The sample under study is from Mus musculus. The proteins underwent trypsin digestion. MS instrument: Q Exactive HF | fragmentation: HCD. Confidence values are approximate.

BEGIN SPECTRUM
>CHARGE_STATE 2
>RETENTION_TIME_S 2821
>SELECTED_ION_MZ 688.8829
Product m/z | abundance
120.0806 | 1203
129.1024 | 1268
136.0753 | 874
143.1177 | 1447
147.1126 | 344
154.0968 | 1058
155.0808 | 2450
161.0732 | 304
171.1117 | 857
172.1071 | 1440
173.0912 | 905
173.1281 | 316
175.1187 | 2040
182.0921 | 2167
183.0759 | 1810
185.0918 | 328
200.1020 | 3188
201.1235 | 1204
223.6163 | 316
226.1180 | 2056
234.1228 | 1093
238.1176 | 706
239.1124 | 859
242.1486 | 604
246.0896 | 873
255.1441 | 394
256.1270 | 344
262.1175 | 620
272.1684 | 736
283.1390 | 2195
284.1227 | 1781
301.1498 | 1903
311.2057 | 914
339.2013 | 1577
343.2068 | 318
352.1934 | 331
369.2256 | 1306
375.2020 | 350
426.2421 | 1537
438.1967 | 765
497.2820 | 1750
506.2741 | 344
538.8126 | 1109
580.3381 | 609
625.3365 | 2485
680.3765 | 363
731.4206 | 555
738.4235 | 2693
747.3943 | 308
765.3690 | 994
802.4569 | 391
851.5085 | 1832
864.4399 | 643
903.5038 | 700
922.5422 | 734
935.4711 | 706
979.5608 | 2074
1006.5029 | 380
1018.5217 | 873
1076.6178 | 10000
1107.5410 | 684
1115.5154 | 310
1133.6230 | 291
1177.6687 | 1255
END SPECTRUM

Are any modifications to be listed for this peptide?
No, there is none to report.

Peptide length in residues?
Residues: 14.

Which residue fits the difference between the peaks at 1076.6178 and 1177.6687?
They sit 101.0509 apart, and that matches threonine (T) (residue mass 101.0477).

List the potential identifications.
QATPGALLQAGPPR
Conf.: high
Also possible: none close

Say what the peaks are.
1076.62: y11
200.10: b2
738.42: y7
625.34: y6
155.08: int(PG)
283.14: b3-H2O
182.09: b2-H2O
979.56: y10
226.12: int(PGA)
175.12: y1
301.15: b3
851.51: y8
183.08: b2-NH3
284.12: b3-NH3
497.28: y5
339.20: int(PGAL)
426.24: y4
172.11: a2
369.23: y3
1177.67: y12
538.81: y11^2
173.09: int(AT)
438.20: b5-NH3
272.17: y2
922.54: y9
238.12: int(TPG-H2O)
580.34: y12-H2O^2
242.15: int(LQ)
255.14: y2-NH3
680.38: parent-NH3^2
256.13: int(TPG)
352.19: y3-NH3

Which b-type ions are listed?
b2 and b3.

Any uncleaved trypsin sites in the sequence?
None.